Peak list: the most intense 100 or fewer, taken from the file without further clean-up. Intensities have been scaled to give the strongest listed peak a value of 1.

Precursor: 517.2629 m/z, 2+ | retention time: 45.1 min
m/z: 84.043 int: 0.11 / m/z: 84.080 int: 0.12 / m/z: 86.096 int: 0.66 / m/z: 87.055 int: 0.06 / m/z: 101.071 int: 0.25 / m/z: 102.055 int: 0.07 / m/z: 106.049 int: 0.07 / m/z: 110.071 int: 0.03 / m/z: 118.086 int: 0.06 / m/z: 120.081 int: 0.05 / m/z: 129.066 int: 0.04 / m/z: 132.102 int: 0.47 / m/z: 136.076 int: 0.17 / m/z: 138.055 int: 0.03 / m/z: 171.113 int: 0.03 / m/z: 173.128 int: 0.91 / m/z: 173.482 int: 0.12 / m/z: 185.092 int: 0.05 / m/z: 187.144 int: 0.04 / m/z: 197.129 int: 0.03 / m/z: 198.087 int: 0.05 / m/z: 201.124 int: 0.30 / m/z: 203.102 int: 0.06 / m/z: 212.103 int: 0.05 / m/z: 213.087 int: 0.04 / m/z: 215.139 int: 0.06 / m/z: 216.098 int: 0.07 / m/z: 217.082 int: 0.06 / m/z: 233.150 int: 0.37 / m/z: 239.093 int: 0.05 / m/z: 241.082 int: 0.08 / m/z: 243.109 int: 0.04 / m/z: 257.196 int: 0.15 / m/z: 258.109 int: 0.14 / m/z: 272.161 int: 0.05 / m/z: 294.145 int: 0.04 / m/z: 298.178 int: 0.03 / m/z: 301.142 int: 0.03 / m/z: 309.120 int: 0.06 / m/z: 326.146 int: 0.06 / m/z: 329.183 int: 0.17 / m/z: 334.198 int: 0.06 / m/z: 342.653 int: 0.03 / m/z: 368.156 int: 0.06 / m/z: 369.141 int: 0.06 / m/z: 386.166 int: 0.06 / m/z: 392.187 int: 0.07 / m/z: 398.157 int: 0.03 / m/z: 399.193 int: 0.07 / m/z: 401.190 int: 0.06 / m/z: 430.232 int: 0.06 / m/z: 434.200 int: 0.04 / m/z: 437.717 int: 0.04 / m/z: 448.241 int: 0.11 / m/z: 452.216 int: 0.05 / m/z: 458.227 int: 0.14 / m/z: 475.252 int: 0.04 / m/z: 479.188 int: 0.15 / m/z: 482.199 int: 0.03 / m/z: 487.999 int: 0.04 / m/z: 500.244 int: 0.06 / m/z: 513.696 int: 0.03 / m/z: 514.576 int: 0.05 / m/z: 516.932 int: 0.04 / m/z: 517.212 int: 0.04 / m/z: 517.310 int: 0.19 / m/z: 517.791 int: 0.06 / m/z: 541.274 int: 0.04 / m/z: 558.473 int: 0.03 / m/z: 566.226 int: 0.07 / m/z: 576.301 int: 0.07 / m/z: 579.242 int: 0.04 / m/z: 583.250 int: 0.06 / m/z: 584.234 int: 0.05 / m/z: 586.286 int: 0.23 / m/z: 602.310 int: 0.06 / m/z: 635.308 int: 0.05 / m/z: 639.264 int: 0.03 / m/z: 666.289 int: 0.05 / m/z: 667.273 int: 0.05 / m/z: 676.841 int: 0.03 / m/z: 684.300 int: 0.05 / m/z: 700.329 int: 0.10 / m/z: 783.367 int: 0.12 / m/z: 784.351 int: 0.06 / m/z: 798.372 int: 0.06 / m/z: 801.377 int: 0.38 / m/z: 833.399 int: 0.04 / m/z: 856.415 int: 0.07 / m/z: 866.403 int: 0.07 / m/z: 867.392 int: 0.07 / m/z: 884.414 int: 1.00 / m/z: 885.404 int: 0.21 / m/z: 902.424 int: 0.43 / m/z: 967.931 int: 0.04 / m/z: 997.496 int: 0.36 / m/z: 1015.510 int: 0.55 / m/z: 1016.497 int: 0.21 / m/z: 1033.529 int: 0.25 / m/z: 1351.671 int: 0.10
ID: SLQEQNTTL, very strong, 99%
Modifications: none
Calculated mass: 1032.5088 Da
Matched intensity: 57%
Cleavages seen: 7 of 8
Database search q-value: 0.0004
From protein: Girdin (CCDC88A, Q3V6T2)
Species: Homo sapiens
Measured neutral mass: 1032.511 Da
Labelled peaks: immonium L/I = 86.096 | immonium N = 87.055 | immonium Q = 101.071 | immonium E = 102.055 | y1 = 132.102 | a2 = 173.128 | int(TT-H2O) = 185.092 | int(NT-H2O) = 198.087 | b2 = 201.124 | int(TT) = 203.102 | y2-H2O = 215.139 | int(NT) = 216.098 | y2 = 233.150 | int(QN) = 243.109 | int(QE) = 258.109 | b3 = 329.183 | y3 = 334.198 | int(QEQ-H2O) = 368.156 | int(QEQ) = 386.166 | y4-H2O = 430.232 | y4 = 448.241 | b4 = 458.227 | y5 = 576.301 | b5 = 586.286 | b6 = 700.329 | b7-H2O = 783.367 | b7-NH3 = 784.351 | b7 = 801.377 | y7 = 833.399 | b8-H2O = 884.414 | b8-NH3 = 885.404 | b8 = 902.424

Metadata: Origin (species): Homo sapiens. Data were acquired on peptides that had not been treated with a protease. The spectra were recorded on Orbitrap Fusion.